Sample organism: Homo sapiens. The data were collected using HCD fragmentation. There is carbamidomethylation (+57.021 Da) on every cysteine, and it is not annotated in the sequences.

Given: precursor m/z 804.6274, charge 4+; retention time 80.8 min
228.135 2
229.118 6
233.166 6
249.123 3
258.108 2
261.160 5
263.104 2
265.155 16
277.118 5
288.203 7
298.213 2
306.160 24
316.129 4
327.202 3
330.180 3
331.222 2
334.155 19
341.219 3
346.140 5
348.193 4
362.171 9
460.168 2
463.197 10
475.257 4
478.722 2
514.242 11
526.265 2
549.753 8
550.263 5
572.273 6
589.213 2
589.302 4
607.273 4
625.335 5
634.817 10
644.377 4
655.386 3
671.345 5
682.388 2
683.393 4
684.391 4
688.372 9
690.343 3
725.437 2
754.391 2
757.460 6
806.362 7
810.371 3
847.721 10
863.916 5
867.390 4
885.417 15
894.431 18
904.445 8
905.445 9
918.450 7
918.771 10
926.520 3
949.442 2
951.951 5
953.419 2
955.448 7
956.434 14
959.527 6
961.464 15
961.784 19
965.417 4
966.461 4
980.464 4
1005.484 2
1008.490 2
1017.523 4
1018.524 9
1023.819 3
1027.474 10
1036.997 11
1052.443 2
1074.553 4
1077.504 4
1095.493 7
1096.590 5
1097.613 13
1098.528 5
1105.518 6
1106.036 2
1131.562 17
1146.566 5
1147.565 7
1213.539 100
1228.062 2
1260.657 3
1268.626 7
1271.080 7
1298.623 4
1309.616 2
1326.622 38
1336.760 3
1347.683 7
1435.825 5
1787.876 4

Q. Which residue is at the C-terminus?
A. L/I, leucine or isoleucine.

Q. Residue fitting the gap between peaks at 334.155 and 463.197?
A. Gap: 129.042 | Match: glutamate (E) | Residue mass: 129.043

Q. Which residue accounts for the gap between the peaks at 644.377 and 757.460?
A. Subtraction gives 113.083, which matches the residue mass of leucine or isoleucine (L/I) (113.084).

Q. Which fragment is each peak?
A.
288.203	y2
306.160	a2
334.155	b2
463.197	b3
634.817	y11 2+
644.377	y5
757.460	y6
847.721	y23 3+
885.417	y24 3+
894.431	y16 2+
918.450	y25 3+
951.951	y17 2+
959.527	y8
961.464	y26 3+
1008.490	y18 2+
1036.997	y19 2+
1074.553	y9
1105.518	y20 2+
1131.562	y10
1268.626	y11
1271.080	y23 2+
1787.876	y16

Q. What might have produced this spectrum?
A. FWEVISDEHGIDPTGTYHGDSDLQLDRI (99%)

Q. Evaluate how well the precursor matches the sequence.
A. Calculated m/z: 804.6284; error: -1.2 ppm.

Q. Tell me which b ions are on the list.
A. b2 and b3.